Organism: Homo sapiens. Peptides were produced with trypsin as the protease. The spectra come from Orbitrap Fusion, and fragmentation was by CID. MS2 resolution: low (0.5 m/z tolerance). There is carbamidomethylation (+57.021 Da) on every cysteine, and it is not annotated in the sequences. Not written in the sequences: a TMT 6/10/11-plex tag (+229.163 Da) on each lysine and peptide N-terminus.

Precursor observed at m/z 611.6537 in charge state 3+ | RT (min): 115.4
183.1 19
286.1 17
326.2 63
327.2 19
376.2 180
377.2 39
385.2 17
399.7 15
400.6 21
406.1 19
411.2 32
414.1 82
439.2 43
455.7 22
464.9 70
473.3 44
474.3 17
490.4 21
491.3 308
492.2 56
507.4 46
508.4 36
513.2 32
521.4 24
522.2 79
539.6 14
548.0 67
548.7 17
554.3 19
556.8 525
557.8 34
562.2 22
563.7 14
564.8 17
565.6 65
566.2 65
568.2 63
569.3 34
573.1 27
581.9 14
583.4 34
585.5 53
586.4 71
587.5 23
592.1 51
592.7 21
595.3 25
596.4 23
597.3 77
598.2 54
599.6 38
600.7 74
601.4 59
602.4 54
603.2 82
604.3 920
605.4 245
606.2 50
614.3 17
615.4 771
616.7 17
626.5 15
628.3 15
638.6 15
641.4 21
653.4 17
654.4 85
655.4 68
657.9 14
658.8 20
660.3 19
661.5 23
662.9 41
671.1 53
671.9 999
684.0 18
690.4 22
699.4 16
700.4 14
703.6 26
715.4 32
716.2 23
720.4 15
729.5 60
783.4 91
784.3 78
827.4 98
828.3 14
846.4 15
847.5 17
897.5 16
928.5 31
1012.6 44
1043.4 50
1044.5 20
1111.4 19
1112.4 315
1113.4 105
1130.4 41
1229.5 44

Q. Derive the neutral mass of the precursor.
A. That works out to 1831.939 Da: (m/z − 1.00728) × 3.

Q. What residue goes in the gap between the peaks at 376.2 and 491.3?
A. Observed 115.1, residue mass 115.0, matched to aspartate (D).

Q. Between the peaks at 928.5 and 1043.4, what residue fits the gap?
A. Subtraction gives 114.9, which matches the residue mass of aspartate (D) (115.0).

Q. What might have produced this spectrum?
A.
- TM[Oxidation]YWTDSVLDK | 0.99

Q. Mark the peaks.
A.
376.2 y1 +K
491.3 y2 +D
604.3 y3 +L
703.6 y4 +V
641.4 b3 +TM[Oxidation]Y
827.4 b4 +W
414.1 b4^2+
928.5 b5 +T
464.9 b5^2+
1043.4 b6 +D
522.2 b6^2+
1130.4 b7 +S
1229.5 b8 +V
615.4 b8^2+
671.9 b9^2+ +L
729.5 b10^2+ +D
473.3 y2-18
586.4 y3-18
1112.4 b7-18
556.8 b7-18^2+
377.2 y1 13C
474.3 y2-18 13C
492.2 y2 13C
587.5 y3-18 13C
605.4 y3 13C
828.3 b4 13C
1044.5 b6 13C
1113.4 b7-18 13C

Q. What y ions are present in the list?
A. y1, y2, y3 and y4.